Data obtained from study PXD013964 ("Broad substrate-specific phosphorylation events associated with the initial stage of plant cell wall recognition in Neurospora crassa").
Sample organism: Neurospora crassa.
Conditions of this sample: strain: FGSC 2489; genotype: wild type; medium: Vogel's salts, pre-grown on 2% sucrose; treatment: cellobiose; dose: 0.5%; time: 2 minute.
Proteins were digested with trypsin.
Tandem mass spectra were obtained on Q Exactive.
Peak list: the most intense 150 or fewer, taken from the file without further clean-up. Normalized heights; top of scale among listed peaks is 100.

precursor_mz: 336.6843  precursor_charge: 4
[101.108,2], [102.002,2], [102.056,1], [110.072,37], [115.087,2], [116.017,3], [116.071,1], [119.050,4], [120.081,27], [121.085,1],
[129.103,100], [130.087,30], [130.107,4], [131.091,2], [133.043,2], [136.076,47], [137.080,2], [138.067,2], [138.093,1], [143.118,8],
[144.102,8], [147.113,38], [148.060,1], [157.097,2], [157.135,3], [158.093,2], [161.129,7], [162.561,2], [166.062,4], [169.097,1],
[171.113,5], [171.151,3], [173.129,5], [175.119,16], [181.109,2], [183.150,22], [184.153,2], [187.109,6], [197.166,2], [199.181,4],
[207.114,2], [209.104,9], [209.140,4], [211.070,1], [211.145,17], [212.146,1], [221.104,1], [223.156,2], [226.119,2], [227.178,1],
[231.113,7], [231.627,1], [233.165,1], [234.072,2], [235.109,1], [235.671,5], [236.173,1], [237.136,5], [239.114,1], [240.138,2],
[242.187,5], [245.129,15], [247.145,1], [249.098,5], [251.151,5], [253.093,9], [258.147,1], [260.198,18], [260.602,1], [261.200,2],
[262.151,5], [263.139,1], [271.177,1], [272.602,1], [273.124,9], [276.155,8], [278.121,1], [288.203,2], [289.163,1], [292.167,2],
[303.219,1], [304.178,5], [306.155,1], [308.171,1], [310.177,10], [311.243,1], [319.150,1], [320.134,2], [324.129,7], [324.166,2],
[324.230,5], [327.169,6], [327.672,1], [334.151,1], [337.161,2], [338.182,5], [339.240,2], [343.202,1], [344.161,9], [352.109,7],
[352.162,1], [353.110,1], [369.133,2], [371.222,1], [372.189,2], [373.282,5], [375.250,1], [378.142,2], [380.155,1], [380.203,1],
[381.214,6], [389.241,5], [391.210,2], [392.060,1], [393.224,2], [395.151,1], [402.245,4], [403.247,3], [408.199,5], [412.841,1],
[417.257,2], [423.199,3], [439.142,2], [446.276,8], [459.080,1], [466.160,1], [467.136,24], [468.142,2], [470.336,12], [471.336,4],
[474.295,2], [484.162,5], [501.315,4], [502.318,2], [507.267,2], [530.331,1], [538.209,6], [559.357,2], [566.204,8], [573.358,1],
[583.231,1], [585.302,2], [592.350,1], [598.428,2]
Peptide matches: {"C(+57.02)AHDVYKPILK": "99%"}
Calculated mass: 1342.7067 Da
Intensity explained: 43%
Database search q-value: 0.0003
Protein: Acetyl-CoA hydrolase (acu-8, P15937)
Residues: 472-482
Taxon: Neurospora crassa
Measured neutral mass: 1342.708 Da
Fragment assignments:
- y1-H2O, 129.103
- Imm-Y, 136.076
- y1, 147.113
- Imm-H, 110.072
- y1-NH3, 130.087
- y2, 260.198
- y4, 470.336
- int. AHD, 324.129
- y2-H2O, 242.187
- y4(2+), 235.671
- y3, 373.282
- int. PIL, 324.230
- b4, 484.162
- y1-H2O 13C, 130.107
- y4 13C, 471.336
- int. AHDV, 423.199
- Imm-Y 13C, 137.080
- y2 13C, 261.200
- Imm-K, 101.108
- b3, 369.133
- y5, 598.428
- y1-NH3 13C, 131.091
- a1, 133.043
- int. KPI, 339.240
- b5, 583.231
- y4(2+) 13C, 236.173
- y10(2+), 592.350
- int. HDV, 352.162